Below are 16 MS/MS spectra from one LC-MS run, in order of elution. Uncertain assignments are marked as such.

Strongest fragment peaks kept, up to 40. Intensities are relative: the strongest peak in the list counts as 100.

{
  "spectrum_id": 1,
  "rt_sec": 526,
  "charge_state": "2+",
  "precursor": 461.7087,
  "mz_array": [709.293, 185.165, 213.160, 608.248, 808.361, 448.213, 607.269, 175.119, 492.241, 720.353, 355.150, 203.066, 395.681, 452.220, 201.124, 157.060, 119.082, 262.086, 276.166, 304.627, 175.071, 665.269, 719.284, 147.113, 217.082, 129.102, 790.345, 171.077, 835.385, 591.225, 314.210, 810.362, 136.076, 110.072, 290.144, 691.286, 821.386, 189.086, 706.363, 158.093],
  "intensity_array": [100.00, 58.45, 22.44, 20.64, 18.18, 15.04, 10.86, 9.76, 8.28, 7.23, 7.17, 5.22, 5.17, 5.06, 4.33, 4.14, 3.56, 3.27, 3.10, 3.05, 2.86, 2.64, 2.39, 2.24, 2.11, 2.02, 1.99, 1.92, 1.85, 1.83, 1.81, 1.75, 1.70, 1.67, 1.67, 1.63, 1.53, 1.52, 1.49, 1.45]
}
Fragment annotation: 175.119 is y1 +R; 276.166 is y2 +T; 492.241 is y4 +SE; 607.269 is y5 +D; 720.353 is y6 +L; 835.385 is y7 +D; 203.066 is b2 +SD; 158.093 is y1-17; 175.071 is a2
Possible identities:
#1 SDLDSETR	very likely, 90%

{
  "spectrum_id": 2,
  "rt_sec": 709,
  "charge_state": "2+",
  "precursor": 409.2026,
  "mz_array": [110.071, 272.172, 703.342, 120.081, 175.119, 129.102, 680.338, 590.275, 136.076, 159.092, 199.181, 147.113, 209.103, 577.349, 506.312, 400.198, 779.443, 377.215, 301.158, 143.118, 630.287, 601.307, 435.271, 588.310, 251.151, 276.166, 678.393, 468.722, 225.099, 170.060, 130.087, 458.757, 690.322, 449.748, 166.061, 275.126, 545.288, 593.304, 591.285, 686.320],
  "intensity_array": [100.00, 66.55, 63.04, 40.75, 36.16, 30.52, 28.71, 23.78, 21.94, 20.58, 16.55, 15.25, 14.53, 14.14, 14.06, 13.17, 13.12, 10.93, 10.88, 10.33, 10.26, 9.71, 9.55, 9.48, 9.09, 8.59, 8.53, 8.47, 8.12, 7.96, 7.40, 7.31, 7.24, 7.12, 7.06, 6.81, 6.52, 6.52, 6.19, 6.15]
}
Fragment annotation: 175.119 is y1 +R; 593.304 is y5; 680.338 is y6 +S; 225.099 is b2 +HS; 400.198 is precursor-18^2; 110.071 is immonium H; 120.081 is immonium F
Possible identities:
#1 HSGDFVR	toss-up, 40%
#2 other	toss-up, 60%

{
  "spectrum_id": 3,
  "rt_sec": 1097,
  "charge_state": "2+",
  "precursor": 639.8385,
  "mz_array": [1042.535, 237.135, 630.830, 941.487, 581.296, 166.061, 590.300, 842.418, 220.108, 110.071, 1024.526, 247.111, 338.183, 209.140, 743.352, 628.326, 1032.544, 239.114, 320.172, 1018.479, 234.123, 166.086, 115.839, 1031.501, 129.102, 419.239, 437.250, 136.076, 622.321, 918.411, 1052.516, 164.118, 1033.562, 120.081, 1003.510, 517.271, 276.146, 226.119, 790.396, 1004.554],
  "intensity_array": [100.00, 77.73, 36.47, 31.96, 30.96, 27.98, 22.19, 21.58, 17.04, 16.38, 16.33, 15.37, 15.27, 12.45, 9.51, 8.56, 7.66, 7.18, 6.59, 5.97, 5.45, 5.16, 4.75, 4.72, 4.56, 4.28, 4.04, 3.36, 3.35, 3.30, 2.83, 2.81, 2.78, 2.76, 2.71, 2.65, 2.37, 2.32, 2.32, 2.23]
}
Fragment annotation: 247.111 is y2 +PM; 628.326 is y5 +RPQ; 743.352 is y6 +D; 842.418 is y7 +V; 941.487 is y8 +V; 1042.535 is y9 +T; 590.300 is y10^2 +H; 237.135 is b2 +VH; 338.183 is b3 +T; 437.250 is b4 +V; 1024.526 is y9-18; 581.296 is y10-18^2; 320.172 is b3-18; 419.239 is b4-18; 209.140 is a2; 630.830 is precursor-18^2; 226.119 is int(PQ); 239.114 is int(HT); 110.071 is immonium H
Possible identities:
#1 VHTVVDRPQPM	near certain, 99%

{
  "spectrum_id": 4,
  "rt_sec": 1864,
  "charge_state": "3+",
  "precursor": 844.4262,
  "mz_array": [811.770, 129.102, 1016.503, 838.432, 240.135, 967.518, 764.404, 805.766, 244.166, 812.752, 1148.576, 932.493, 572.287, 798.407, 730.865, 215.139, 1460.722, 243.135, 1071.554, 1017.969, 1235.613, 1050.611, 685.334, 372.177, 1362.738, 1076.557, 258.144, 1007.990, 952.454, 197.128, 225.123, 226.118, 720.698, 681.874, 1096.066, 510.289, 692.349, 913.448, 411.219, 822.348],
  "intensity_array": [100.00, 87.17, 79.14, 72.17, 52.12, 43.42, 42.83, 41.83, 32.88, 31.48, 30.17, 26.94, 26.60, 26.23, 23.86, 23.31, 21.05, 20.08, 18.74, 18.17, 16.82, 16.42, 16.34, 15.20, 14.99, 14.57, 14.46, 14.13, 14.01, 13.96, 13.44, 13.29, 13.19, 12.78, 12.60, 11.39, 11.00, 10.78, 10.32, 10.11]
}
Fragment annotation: 244.166 is y2 +PK; 952.454 is y9; 1148.576 is y11 +PV; 1235.613 is y12 +S; 1460.722 is y14 +PQ; 730.865 is y14^2; 838.432 is y16^2 +SK; 1016.503 is y19^2 +PMQ; 720.698 is y20^3 +K; 243.135 is b2 +EL; 372.177 is b3 +E; 1071.554 is b9; 692.349 is b12^2 +PQS; 129.102 is y1-18; 822.348 is y8-17; 1362.738 is y14-98; 681.874 is y14-98^2; 967.518 is y19-98^2; 1007.990 is y19-17^2; 225.123 is b2-18; 215.139 is a2; 811.770 is precursor-98^3; 197.128 is int(PV); 226.118 is int(PQ); 240.135 is int(EK-18); 258.144 is int(EK); 572.287 is int(PMQSK)
Possible identities:
#1 ELEKPMQSKPQSPVIQATAGS(+79.97)PK	likely, 75%
#2 ELEKPMQSKPQSPVIQAT(+79.97)AGSPK	long shot, 15%
Too few site-determining ions to place the modification firmly.

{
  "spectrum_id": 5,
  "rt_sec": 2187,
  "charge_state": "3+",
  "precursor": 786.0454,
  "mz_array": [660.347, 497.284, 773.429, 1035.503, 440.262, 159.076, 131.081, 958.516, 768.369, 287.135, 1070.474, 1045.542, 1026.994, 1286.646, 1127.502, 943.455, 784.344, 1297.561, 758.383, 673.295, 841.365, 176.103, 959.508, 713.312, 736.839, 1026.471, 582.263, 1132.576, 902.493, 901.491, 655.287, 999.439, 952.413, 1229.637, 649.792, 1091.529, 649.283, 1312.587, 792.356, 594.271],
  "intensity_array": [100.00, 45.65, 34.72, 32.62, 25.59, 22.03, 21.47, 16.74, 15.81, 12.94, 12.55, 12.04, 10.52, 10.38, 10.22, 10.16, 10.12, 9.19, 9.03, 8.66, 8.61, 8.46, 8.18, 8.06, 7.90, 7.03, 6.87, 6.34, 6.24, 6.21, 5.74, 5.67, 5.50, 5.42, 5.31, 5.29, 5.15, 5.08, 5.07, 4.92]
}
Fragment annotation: 440.262 is y4; 497.284 is y5 +G; 660.347 is y6 +Y; 773.429 is y7 +I; 901.491 is y8 +Q; 958.516 is y9 +G; 1045.542 is y10 +S; 1132.576 is y11 +S; 1229.637 is y12 +P; 1286.646 is y13 +G; 943.455 is y18^2; 1035.503 is y20^2 +PS; 159.076 is b2 +SA; 287.135 is b3 +Q; 999.439 is b9; 1070.474 is b10 +A; 1127.502 is b11 +G; 792.356 is b16^2; 1026.994 is y20-17^2; 131.081 is a2; 713.312 is int(PSPHYM); 902.493 is y8 iso1
Possible identities:
#1 SAQPSPHYMAGPSSGQIYGPGPR(+14.02)	very likely, 85%
#2 other	long shot, 15%

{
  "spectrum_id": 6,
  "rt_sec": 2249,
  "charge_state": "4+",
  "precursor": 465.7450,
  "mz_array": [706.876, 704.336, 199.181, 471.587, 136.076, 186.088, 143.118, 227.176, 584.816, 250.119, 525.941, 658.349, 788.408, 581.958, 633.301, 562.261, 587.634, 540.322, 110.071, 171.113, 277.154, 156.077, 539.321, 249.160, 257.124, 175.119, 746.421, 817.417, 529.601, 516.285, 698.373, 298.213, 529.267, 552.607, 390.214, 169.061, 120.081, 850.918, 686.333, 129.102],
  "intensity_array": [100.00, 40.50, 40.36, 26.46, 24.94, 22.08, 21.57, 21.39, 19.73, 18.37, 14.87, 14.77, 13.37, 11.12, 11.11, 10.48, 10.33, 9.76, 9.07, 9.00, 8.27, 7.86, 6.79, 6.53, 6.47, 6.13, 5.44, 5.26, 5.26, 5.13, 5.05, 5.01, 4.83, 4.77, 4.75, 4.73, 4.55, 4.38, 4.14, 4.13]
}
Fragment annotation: 175.119 is y1 +R; 746.421 is y6; 516.285 is y8^2 +ER; 584.816 is y9^2 +H; 390.214 is y9^3; 658.349 is y10^2 +F; 706.876 is y11^2 +P; 471.587 is y11^3; 788.408 is y12^2 +Y; 525.941 is y12^3; 587.634 is y14^3 +AN; 171.113 is b2 +VA; 143.118 is a2; 186.088 is int(AN); 249.160 is int(YL-28); 277.154 is int(YL); 110.071 is immonium H; 120.081 is immonium F; 136.076 is immonium Y
Possible identities:
#1 VANYPFHERPPTYLR	near certain, 99%

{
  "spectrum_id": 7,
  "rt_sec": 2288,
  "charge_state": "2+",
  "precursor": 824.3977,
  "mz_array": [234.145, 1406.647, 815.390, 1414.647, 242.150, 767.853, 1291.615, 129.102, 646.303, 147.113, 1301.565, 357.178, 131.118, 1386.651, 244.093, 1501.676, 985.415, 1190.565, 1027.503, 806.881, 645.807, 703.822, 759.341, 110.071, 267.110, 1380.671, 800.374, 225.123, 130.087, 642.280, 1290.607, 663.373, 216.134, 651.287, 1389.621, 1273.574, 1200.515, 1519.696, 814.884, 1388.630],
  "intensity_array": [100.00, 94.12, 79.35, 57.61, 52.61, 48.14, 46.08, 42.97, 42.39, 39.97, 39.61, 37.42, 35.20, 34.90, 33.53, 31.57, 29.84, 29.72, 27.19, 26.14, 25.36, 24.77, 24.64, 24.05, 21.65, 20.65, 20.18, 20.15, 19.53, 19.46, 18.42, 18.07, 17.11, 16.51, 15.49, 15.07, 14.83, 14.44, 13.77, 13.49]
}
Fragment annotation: 147.113 is y1 +K; 234.145 is y2 +S; 663.373 is y6; 800.374 is y7 +D(+21.98); 1027.503 is y9 +NL; 1190.565 is y10 +Y; 1291.615 is y11 +T; 1406.647 is y12 +D; 703.822 is y12^2; 767.853 is y13^2 +Q; 242.150 is b2 +LQ; 357.178 is b3 +D; 985.415 is b8; 1200.515 is b10 +TN; 1301.565 is b11 +T; 1414.647 is b12 +I; 1501.676 is b13 +S; 129.102 is y1-18; 130.087 is y1-17; 216.134 is y2-18; 1388.630 is y12-18; 1389.621 is y12-17; 759.341 is y13-17^2; 225.123 is b2-17; 1273.574 is a11; 1386.651 is a12; 815.390 is precursor-18^2; 244.093 is int(QD)
Possible identities:
#1 LQDTYNLDTNTISK and a sodium ion in place of a proton (+21.982 Da), position not fixed by the fragments	very likely, 90%

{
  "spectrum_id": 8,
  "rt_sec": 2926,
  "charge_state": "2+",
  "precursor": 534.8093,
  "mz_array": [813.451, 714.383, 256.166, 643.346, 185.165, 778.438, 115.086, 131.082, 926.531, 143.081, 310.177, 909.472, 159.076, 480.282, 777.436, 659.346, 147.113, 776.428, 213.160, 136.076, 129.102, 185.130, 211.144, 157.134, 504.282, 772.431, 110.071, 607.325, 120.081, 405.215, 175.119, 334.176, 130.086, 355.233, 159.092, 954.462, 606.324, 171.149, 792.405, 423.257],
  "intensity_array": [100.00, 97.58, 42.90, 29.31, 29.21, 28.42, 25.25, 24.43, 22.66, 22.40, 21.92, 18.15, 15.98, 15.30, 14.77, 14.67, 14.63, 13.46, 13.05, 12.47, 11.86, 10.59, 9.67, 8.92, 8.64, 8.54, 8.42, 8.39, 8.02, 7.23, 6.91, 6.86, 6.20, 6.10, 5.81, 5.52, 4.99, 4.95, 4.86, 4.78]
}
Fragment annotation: 147.113 is y1 +K; 310.177 is y2 +Y; 423.257 is y3 +I; 480.282 is y4 +G; 643.346 is y5 +Y; 714.383 is y6 +A; 355.233 is b4; 129.102 is y1-18; 130.086 is y1-17; 256.166 is int(ALA); 334.176 is int(YGI); 405.215 is int(LAYG); 136.076 is immonium Y
Possible identities:
#1 AVALAYGIYK	very likely, 90%
#2 AAVLAYGIYK	long shot, 10%
The peaks leave doubt about the order of one residue pair.

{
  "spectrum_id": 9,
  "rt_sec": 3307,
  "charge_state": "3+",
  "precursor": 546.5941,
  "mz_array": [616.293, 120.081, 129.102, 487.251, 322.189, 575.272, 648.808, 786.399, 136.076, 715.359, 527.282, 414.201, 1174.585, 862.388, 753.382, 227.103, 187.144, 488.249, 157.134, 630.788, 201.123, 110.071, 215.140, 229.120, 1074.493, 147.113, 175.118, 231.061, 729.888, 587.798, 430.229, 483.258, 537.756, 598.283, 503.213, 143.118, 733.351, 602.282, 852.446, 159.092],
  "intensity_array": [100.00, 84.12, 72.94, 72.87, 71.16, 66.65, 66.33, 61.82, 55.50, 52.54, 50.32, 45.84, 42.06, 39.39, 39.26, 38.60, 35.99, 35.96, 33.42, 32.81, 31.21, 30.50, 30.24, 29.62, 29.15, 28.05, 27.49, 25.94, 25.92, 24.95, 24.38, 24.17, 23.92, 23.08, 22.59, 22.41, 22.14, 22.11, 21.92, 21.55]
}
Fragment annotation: 175.118 is y1 +R; 322.189 is y2 +F; 1074.493 is y9; 537.756 is y9^2; 630.788 is y10^2 +W; 215.140 is b2 +LT; 187.144 is a2; 110.071 is immonium H; 120.081 is immonium F; 136.076 is immonium Y; 159.092 is immonium W
Possible identities:
#1 LTYWGNTHDLDFR	likely, 65%
#2 other	long shot, 35%

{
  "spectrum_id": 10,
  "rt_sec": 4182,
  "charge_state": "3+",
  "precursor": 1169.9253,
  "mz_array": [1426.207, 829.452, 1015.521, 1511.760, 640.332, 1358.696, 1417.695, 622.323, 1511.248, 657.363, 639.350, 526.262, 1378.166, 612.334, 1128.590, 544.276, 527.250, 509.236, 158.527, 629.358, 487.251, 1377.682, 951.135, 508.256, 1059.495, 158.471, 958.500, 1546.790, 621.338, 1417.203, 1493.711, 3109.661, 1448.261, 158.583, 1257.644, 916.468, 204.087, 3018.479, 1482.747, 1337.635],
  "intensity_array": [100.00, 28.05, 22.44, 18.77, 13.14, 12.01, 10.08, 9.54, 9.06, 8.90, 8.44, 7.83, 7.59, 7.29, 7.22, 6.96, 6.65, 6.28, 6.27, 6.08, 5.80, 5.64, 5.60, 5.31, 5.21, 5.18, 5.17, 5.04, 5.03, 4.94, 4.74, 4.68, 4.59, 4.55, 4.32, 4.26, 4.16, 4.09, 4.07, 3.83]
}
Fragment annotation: 829.452 is y8; 958.500 is y9 +E; 1015.521 is y10 +G; 508.256 is y10^2; 1128.590 is y11 +L; 1257.644 is y12 +E; 1358.696 is y13 +T; 1377.682 is y25^2; 1426.207 is y26^2 +P; 1482.747 is y27^2 +L; 1511.248 is y28^2 +G; 1546.790 is y29^2 +A; 487.251 is b5; 544.276 is b6 +G; 657.363 is b7 +L; 1417.203 is y26-18^2; 1417.695 is y26-17^2; 526.262 is b6-18; 527.250 is b6-17; 639.350 is b7-18; 640.332 is b7-17; 1511.760 is y28^2 iso1
Possible identities:
#1 LSTNAGLPPSYETIKEEYGVTELGEPSNSAVVR	very likely, 90%

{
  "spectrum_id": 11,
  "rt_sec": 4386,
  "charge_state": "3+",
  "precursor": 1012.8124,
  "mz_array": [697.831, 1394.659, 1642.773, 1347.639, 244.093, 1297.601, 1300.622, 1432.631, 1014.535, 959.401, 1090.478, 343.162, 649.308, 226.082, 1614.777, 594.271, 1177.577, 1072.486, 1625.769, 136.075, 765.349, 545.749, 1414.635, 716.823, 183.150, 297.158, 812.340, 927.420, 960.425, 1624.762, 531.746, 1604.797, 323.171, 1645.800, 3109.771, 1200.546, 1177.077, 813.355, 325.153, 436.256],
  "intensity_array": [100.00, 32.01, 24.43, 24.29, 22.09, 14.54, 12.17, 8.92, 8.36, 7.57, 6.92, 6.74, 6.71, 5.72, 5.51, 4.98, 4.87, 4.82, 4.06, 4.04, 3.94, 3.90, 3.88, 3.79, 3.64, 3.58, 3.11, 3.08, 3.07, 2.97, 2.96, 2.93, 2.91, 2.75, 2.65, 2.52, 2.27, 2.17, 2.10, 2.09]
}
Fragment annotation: 812.340 is y6; 959.401 is y7 +F; 1072.486 is y8 +I; 1200.546 is y9 +Q; 1297.601 is y10 +P; 649.308 is y10^2; 1394.659 is y11 +P; 697.831 is y11^2; 1604.797 is y13 +PL; 1177.077 is y20^2; 1347.639 is y23^2 +PED; 244.093 is b2 +EN; 343.162 is b3 +V; 927.420 is b8; 1432.631 is b13; 716.823 is b13^2; 765.349 is b14^2 +P; 1642.773 is b15 +L; 226.082 is b2-18; 325.153 is b3-18; 1414.635 is b13-18; 1624.762 is b15-18; 1614.777 is a15; 323.171 is int(PPQ); 436.256 is int(LPPQ); 136.075 is immonium Y; 1177.577 is y20^2 iso1; 1625.769 is b15-18 iso1
Possible identities:
#1 ENVPEDSRPSTGYPLPPQIFNECQYR	very likely, 90%

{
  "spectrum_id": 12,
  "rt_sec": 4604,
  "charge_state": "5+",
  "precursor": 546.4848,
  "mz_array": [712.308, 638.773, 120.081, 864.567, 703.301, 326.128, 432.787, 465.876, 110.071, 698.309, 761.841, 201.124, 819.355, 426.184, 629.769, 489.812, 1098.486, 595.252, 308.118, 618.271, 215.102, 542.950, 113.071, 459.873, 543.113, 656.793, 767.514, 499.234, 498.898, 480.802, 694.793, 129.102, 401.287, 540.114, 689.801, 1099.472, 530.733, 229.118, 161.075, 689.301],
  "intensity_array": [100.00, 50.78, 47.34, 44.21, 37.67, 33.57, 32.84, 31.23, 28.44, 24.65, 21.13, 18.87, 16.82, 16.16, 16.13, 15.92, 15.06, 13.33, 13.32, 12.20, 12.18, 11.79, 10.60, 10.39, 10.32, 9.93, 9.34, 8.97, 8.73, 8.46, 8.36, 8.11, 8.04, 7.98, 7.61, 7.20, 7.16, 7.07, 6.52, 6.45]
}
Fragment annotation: 401.287 is y3 +ILR; 767.514 is y7; 864.567 is y8 +P; 432.787 is y8^2; 489.812 is y9^2 +N; 326.128 is b3 +GMH; 530.733 is b9^2; 595.252 is b10^2 +E; 638.773 is b11^2 +S; 426.184 is b11^3; 712.308 is b12^2 +F; 761.841 is b13^2 +V; 819.355 is b14^2 +D; 480.802 is y9-18^2; 308.118 is b3-18; 629.769 is b11-18^2; 703.301 is b12-18^2; 161.075 is a2; 201.124 is int(DI-28); 215.102 is int(VD); 229.118 is int(DI); 110.071 is immonium H; 120.081 is immonium F
Possible identities:
#1 GMHPNKEEHESFVDINPLT(-18.01)GIILR	long shot, 35%
#2 other	likely, 65%

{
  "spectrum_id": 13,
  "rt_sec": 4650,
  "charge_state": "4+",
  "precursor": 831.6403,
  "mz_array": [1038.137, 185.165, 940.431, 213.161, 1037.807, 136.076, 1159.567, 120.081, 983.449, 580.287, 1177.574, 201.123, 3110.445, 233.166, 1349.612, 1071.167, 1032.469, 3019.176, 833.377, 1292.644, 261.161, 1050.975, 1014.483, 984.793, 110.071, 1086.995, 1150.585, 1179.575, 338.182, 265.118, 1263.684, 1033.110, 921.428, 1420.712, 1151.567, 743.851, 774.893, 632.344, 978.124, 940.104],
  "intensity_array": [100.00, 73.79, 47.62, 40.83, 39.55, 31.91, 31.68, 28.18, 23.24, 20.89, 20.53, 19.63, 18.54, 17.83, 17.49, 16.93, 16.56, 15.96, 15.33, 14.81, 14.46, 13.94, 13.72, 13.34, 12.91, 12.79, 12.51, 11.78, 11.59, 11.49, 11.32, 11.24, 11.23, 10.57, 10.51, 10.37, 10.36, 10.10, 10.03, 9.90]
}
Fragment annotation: 338.182 is y2 +YR; 1177.574 is y8; 1349.612 is y10 +GN(+0.98); 743.851 is y11^2 +H; 1050.975 is y16^2; 921.428 is y22^3; 940.431 is y23^3 +G; 983.449 is y24^3 +E; 1037.807 is y25^3 +Y; 213.161 is b2 +IV; 1159.567 is y8-18; 580.287 is y8-18^2; 185.165 is a2; 233.166 is int(LF-28); 261.161 is int(LF); 110.071 is immonium H; 120.081 is immonium F; 136.076 is immonium Y; 1038.137 is y25^3 iso1
Possible identities:
#1 IVYEGPELNHAFGLC(+57.02)HHGN(+0.98)YLFWTEYR	very likely, 90%

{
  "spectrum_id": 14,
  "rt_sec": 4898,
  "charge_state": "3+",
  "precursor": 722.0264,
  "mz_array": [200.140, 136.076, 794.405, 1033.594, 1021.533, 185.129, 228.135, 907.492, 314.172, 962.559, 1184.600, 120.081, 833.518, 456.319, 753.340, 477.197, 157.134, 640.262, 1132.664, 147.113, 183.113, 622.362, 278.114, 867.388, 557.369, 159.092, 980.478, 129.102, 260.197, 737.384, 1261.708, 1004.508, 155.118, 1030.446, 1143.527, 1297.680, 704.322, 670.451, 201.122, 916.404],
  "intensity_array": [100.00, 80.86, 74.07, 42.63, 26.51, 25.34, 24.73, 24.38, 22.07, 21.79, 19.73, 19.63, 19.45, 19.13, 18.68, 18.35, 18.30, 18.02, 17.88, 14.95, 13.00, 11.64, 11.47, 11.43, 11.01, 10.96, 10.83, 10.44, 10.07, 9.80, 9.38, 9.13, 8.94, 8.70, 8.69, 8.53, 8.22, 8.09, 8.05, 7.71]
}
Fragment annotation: 147.113 is y1 +K; 260.197 is y2 +L; 622.362 is y5 +QYA; 737.384 is y6 +D; 794.405 is y7 +G; 907.492 is y8 +L; 1021.533 is y9 +N; 1184.600 is y10 +Y; 1297.680 is y11 +L; 228.135 is b2 +NL; 704.322 is b6; 867.388 is b7 +Y; 980.478 is b8 +L; 1143.527 is b9 +Y; 129.102 is y1-18; 1004.508 is y9-17; 200.140 is a2; 157.134 is int(AL-28); 185.129 is int(AL); 278.114 is int(YN); 477.197 is int(PSYE); 640.262 is int(PSYEY); 136.076 is immonium Y
Possible identities:
#1 NLPSYEYLYNLGDQYALK	near certain, 99%

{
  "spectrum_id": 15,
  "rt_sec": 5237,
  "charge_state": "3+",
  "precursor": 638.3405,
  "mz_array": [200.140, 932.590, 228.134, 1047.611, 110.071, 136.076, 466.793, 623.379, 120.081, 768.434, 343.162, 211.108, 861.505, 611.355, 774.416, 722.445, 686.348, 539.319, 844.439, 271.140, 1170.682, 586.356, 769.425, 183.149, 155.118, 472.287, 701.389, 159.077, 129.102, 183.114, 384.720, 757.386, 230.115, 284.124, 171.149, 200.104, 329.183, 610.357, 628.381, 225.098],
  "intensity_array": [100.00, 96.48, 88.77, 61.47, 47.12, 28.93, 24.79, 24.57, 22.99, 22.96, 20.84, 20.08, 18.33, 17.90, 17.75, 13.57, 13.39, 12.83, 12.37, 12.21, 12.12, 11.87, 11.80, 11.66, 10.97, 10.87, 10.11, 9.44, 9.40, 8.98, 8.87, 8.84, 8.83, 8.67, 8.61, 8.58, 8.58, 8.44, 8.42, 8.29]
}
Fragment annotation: 159.077 is y2 +AS(-18.01); 230.115 is y3 +A; 329.183 is y4 +V; 768.434 is y8; 200.104 is b2 +AQ; 271.140 is b3 +A; 611.355 is b6 +LVQ; 774.416 is b7 +Y; 757.386 is b7-17; 136.076 is immonium Y
Possible identities:
#1 AQALVQYLEEPLTQVAAS(-18.01)	long shot, 35%
#2 other	likely, 65%

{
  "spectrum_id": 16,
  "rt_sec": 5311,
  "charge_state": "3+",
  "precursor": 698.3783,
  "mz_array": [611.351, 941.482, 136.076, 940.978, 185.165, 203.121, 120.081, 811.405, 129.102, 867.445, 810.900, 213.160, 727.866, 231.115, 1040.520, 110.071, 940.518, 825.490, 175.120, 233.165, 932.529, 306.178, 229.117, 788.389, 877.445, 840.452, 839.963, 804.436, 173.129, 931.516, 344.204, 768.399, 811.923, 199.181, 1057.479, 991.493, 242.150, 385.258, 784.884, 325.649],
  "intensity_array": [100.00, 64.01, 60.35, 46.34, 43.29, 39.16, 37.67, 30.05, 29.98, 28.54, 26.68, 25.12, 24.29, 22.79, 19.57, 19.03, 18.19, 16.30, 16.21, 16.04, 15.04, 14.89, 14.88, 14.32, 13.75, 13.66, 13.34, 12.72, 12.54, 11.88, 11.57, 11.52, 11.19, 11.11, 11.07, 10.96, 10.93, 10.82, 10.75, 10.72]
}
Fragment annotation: nothing assigned
Possible identities: no reliable match

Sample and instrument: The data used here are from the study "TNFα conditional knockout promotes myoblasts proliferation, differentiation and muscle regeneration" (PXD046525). Taxonomy: Mus musculus. The study asks how loss of TNFα in muscle affects myoblast differentiation and which proteins in the TNFα pathway change. Primary myoblasts from floxed control and TNFα conditional knockout mice were differentiated for 2 days, and their nuclear and cytoplasmic proteins were profiled separately. Recorded for this sample: material: primary myoblasts; genotype: floxed control (Tnf flox); time: 2 days differentiation; extract: cytoplasmic protein fraction. Enzymatic digestion was performed using trypsin. Tandem mass spectra were obtained on Orbitrap Exploris 480 by means of HCD fragmentation.